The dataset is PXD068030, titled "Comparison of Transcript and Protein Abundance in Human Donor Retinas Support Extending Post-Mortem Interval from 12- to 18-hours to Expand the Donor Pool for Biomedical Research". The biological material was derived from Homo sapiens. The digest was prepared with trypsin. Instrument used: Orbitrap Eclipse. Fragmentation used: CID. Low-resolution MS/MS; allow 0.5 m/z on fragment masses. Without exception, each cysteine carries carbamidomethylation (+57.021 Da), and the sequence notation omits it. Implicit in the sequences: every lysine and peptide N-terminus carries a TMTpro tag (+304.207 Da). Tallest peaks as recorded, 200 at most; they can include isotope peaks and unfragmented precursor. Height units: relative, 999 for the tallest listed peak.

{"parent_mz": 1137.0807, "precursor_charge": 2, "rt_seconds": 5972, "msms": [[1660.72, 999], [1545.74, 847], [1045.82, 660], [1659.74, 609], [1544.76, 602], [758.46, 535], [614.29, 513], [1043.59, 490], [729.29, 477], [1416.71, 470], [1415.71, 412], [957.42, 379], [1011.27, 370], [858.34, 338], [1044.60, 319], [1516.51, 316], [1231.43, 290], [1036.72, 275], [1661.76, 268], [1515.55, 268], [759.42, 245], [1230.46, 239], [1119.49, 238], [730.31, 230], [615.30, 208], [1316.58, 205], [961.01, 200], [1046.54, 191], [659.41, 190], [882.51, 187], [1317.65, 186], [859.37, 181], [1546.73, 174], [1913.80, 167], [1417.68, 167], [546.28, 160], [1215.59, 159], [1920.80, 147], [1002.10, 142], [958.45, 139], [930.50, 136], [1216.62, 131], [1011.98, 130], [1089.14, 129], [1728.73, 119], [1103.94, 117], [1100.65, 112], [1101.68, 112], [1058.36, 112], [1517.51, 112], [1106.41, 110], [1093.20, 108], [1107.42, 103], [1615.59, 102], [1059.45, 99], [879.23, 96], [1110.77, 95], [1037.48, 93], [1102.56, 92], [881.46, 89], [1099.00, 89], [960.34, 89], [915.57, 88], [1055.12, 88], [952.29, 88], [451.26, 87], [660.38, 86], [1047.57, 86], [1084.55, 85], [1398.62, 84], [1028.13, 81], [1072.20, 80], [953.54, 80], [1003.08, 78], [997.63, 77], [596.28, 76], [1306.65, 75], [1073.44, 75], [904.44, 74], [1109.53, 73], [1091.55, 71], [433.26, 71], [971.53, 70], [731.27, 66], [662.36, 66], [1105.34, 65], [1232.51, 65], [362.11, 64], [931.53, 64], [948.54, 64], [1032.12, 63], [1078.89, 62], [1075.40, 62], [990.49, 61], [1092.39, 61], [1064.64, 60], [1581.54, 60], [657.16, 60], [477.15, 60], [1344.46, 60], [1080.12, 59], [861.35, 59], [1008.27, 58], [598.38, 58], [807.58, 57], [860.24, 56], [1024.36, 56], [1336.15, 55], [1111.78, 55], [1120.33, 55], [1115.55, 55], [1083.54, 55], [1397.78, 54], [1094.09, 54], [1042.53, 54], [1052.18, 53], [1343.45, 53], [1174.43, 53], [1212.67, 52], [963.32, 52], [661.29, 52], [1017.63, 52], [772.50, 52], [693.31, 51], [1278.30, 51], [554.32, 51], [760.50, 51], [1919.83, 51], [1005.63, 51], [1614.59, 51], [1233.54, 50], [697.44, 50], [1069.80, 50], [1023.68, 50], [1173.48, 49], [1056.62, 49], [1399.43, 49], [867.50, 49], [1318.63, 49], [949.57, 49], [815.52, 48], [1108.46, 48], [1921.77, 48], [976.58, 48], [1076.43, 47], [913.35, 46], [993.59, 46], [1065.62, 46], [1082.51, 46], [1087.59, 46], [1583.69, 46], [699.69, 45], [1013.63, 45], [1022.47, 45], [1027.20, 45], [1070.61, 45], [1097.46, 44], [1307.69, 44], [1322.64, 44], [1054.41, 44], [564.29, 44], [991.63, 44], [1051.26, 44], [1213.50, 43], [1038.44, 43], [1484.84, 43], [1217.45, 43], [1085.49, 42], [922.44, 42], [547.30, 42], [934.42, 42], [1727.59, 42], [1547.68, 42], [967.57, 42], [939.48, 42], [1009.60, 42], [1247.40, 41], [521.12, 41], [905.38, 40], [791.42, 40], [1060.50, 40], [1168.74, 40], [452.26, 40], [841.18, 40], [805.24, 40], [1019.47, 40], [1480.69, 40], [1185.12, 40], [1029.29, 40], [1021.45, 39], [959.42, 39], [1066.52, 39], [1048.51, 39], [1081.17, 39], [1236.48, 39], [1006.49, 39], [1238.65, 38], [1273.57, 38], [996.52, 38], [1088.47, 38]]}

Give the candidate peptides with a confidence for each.
QILVGDIGDTVEDPYTSF [almost certain]

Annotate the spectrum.
b1 433.26; b2 546.28; b2 iso1 547.30; y5 614.29; y5 iso1 615.30; b3 659.41; b3 iso1 660.38; y6 729.29; y6 iso1 730.31; b4 758.46; b4 iso1 759.42; b5 815.52; y7 858.34; y7 iso1 859.37; b6 930.50; b6 iso1 931.53; y8 957.42; y8 iso1 958.45; b7 1043.59; b7 iso1 1044.60; y9 1058.36; b8-H2O 1082.51; b8-NH3 1083.54; b8 1100.65; y10 1173.48; b9 1215.59; b9 iso1 1216.62; y11 1230.46; b10 1316.58; b10 iso1 1317.65; b11-H2O 1397.78; b11 1415.71; y14 1515.55; y14 iso1 1516.51; b12 1544.76; y15 1614.59; b13 1659.74

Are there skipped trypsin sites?
Zero missed sites.

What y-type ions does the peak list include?
y5, y6, y7, y8, y9, y10, y11, y14 and y15.

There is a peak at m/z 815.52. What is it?
That's b5 at m/z 815.52, in other words the first 5 residues (QILVG), charge 1+.

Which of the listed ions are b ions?
b1, b2, b3, b4, b5, b6, b7, b8, b9, b10, b11, b12 and b13.